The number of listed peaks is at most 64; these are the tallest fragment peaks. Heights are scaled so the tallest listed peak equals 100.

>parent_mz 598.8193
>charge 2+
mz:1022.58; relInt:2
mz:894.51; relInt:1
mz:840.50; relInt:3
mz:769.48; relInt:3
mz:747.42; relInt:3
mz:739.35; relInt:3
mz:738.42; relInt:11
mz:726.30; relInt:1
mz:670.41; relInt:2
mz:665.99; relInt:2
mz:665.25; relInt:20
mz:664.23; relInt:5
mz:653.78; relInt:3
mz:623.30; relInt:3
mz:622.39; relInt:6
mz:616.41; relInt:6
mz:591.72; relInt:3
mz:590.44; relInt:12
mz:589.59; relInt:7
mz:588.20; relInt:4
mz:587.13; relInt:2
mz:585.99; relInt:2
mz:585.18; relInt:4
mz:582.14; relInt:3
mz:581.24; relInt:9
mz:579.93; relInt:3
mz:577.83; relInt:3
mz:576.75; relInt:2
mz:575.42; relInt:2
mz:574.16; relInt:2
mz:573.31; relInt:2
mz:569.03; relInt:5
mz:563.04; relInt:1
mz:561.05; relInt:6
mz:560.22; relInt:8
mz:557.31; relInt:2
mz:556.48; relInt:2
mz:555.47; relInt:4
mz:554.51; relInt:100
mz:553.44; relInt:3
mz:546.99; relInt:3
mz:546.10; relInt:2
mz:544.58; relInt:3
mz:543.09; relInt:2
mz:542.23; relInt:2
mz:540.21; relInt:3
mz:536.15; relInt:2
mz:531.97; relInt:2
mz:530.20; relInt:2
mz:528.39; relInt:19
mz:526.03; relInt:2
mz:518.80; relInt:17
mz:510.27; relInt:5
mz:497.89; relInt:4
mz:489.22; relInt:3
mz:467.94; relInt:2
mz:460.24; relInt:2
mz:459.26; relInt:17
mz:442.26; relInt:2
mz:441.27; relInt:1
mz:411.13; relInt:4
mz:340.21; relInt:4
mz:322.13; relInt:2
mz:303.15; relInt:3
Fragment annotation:
  303.15 y2
  459.26 y3
  340.21 b3
  411.13 b4
  510.27 b5
  738.42 b7
  894.51 b8
  1022.58 b9
  442.26 y3-NH3
  769.48 y6-NH3
  840.50 y7-NH3
  554.51 y9-H2O++
  322.13 b3-H2O
  460.24 y3 M+1
  739.35 b7 M+1
Peptide: AMHAVIDRQR 99%
Formula: C49H85N19O14S
Intensity explained: 44%
Backbone bonds with an ion: 6 of 9
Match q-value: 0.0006
Protein: Ribulose bisphosphate carboxylase large chain (rbcL, P00877)
Location: 296-305
Taxon: Chlamydomonas reinhardtii
Residues whose order the peaks leave open: A1-H3, I6-D7

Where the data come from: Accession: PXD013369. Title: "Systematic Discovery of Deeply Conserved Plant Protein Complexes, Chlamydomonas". The origin of the sample is Chlamydomonas reinhardtii. The sample: run type: fraction series; strain: UTEX 2337 (cell wall-less); material: whole cells; extract: nuclear extract (CelLytic PN kit); method: size exclusion fractionation (BioSep-SEC-s4000), Orbitrap Fusion; fraction: 27. enzyme=trypsin. Expect fragment mass errors of up to 0.5 m/z.